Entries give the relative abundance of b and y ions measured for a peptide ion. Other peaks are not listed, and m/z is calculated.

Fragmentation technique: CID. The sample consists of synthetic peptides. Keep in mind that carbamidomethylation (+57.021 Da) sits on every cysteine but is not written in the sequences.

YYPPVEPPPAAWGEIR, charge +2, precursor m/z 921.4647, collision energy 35
288.203 (1) y(2)
327.134 (1) b(2)
417.246 (1) y(3)
424.187 (1) b(3)
474.267 (1) y(4)
521.239 (1) b(4)
547.293 (1) y(10)^2
620.308 (1) b(5)
660.346 (1) y(5)
661.349 (1) y(12)^2
709.875 (1) y(13)^2
731.383 (1) y(6)
749.350 (9) b(6)
758.401 (100) y(14)^2
802.421 (1) y(7)
839.933 (1) y(15)^2
846.403 (1) b(7)
899.473 (1) y(8)
943.456 (1) b(8)
996.526 (1) y(9)
1040.509 (1) b(9)
1093.579 (11) y(10)
1111.546 (1) b(10)
1182.583 (1) b(11)
1222.621 (1) y(11)
1321.690 (1) y(12)
1368.662 (1) b(12)
1418.743 (1) y(13)
1515.795 (1) y(14)
1554.726 (1) b(14)
1667.810 (1) b(15)

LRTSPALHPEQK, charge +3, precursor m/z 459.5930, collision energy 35
138.089 (1) y(2)^2
147.113 (6) y(1)
186.124 (1) b(3)^2
229.640 (1) b(4)^2
251.137 (5) y(4)^2
270.192 (4) b(2)
275.171 (15) y(2)
278.166 (2) b(5)^2
313.685 (6) b(6)^2
319.666 (17) y(5)^2
370.227 (5) b(7)^2
371.240 (5) b(3)
376.208 (3) y(6)^2
411.727 (1) y(7)^2
438.756 (100) b(8)^2
487.283 (2) b(9)^2
501.267 (90) y(4)
551.804 (65) b(10)^2
554.293 (1) y(10)^2
555.325 (4) b(5)
615.833 (46) b(11)^2
626.362 (21) b(6)
632.344 (12) y(11)^2
638.326 (14) y(5)
739.446 (61) b(7)
751.410 (2) y(6)
822.447 (1) y(7)
876.505 (8) b(8)
919.500 (1) y(8)
1006.532 (1) y(9)

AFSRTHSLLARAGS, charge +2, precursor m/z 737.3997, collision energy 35
219.113 (1) b(2)
234.108 (1) y(3)
306.145 (6) b(3)
344.211 (1) y(7)^2
390.210 (10) y(4)
394.196 (8) b(7)^2
450.738 (14) b(8)^2
456.257 (7) y(9)^2
461.247 (18) y(5)
462.246 (26) b(4)
507.280 (31) b(9)^2
542.799 (29) b(10)^2
563.294 (9) b(5)
574.331 (26) y(6)
584.831 (12) y(11)^2
620.849 (100) b(11)^2
628.347 (25) y(12)^2
656.368 (24) b(12)^2
684.878 (84) b(13)^2
687.415 (31) y(7)
700.353 (23) b(6)
774.447 (51) y(8)
787.385 (9) b(7)
900.469 (27) b(8)
911.506 (59) y(9)
1012.553 (71) y(10)
1013.553 (70) b(9)
1084.590 (22) b(10)
1168.655 (1) y(11)
1240.691 (1) b(11)
1255.687 (1) y(12)
1368.750 (1) b(13)

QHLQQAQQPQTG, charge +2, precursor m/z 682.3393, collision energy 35
266.125 (1) b(2)
305.146 (1) y(3)
379.209 (1) b(3)
402.198 (64) y(4)
417.714 (1) b(7)^2
481.744 (2) b(8)^2
507.267 (5) b(4)
530.257 (15) y(5)
530.270 (15) b(9)^2
594.299 (22) b(10)^2
618.310 (5) y(11)^2
635.326 (13) b(5)
644.823 (41) b(11)^2
658.315 (7) y(6)
706.363 (7) b(6)
729.353 (8) y(7)
834.422 (21) b(7)
857.411 (4) y(8)
962.480 (100) b(8)
985.470 (1) y(9)
1059.533 (1) b(9)
1098.554 (1) y(10)
1187.592 (1) b(10)

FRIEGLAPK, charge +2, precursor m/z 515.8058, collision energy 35
147.113 (1) y(1)
243.158 (1) y(5)^2
244.166 (35) y(2)
273.655 (1) b(4)^2
302.166 (4) b(5)^2
304.177 (3) b(2)
307.679 (1) y(6)^2
315.203 (6) y(3)
358.708 (1) b(6)^2
394.227 (1) b(7)^2
417.261 (1) b(3)
442.272 (2) y(8)^2
442.753 (2) b(8)^2
485.308 (8) y(5)
546.303 (9) b(4)
603.325 (1) b(5)
614.351 (1) y(6)
716.409 (13) b(6)
727.435 (6) y(7)
787.446 (100) b(7)
883.536 (1) y(8)
884.499 (1) b(8)

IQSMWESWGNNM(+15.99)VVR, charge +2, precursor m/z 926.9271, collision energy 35
274.187 (3) y(2)
329.182 (5) b(3)
373.256 (6) y(3)
403.203 (1) y(7)^2
460.222 (3) b(4)
496.243 (1) y(8)^2
520.291 (6) y(4)
604.280 (1) y(10)^2
634.334 (13) y(5)
646.302 (7) b(5)
697.320 (7) y(11)^2
748.377 (21) y(6)
762.840 (2) y(12)^2
775.344 (14) b(6)
805.398 (100) y(7)
806.356 (46) y(13)^2
862.376 (9) b(7)
870.385 (5) y(14)^2
991.478 (43) y(8)
1048.456 (19) b(8)
1078.510 (75) y(9)
1105.477 (5) b(9)
1207.552 (44) y(10)
1219.520 (5) b(10)
1333.563 (4) b(11)
1393.632 (27) y(11)
1480.598 (4) b(12)
1524.672 (7) y(12)
1579.667 (4) b(13)
1611.704 (20) y(13)
1678.735 (12) b(14)
1739.763 (1) y(14)